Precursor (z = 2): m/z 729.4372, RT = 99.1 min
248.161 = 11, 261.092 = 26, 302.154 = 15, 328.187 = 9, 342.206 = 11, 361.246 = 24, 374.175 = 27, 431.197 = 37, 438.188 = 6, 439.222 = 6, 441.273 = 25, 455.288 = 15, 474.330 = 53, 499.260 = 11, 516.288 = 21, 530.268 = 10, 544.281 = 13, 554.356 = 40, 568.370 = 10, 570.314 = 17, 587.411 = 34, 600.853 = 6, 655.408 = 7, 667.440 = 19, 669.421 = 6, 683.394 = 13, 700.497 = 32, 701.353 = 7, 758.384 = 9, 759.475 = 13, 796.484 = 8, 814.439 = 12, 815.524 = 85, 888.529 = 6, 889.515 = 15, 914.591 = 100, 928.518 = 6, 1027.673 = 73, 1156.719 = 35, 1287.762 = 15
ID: GIMELVDLIIITK, 0.99
Modified residues: none; Molecular formula: C67H120N14O19S; Calculated monoisotopic mass: 1456.8575 Da; Share of listed intensity explained: 75%; Cleavages seen: 10 of 12; Order taken from the database: G1-I2, T12-K13
What each peak is:
248.161 y2
361.246 y3
474.330 y4
587.411 y5
700.497 y6
815.524 y7
914.591 y8
1027.673 y9
1156.719 y10
1287.762 y11
302.154 b3
431.197 b4
544.281 b5
758.384 b7
516.288 a5
261.092 int ME
328.187 int LVD
342.206 int ELV
374.175 int IME
441.273 int LVDL
455.288 int DLII

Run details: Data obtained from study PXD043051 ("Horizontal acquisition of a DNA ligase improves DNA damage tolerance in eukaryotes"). The sample was sourced from Adineta vaga. Experimental condition: material: whole animal soluble protein extract. Cleaved with trypsin. Recorded on timsTOF Pro.